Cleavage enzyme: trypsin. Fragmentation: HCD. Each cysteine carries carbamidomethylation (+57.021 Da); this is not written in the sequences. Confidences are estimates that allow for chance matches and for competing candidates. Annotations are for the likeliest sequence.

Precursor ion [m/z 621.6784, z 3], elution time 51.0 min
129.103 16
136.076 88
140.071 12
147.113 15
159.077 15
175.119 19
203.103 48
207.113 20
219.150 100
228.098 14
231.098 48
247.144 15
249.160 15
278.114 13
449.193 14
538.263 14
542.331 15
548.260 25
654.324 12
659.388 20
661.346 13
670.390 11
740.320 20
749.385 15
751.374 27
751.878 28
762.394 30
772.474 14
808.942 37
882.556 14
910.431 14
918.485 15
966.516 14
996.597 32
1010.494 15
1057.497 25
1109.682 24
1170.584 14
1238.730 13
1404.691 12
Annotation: 147.113 y1, 542.331 y5, 882.556 y8, 996.597 y9, 1109.682 y10, 1238.730 y11, 670.390 y12^2, 808.942 y15^2, 247.144 b2, 661.346 b12^2, 129.103 y1-H2O, 219.150 a2, 278.114 internal GGY, 136.076 immonium Y
Suggested sequence: FVGGYTELNALRPNLAK (almost certain)
Modifications: none
Monoisotopic mass: 1862.0050 Da
Precursor mass error: +4.5 ppm
Explained intensity: 44%
Bond coverage: 8 of 16
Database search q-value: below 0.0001
Neutral mass: 1862.013 Da
Order taken from the database: F1-V2, G3-Y5, A10-R12, P13-A16
Probably co-isolated: TEMPPHLFAVSDEAYR/3 at m/z 621.63, with 175.119 y1, 231.098 b2, 538.263 y4, 740.320 y6, 910.431 y8, 1057.497 y9, 1170.584 y10, 1404.691 y12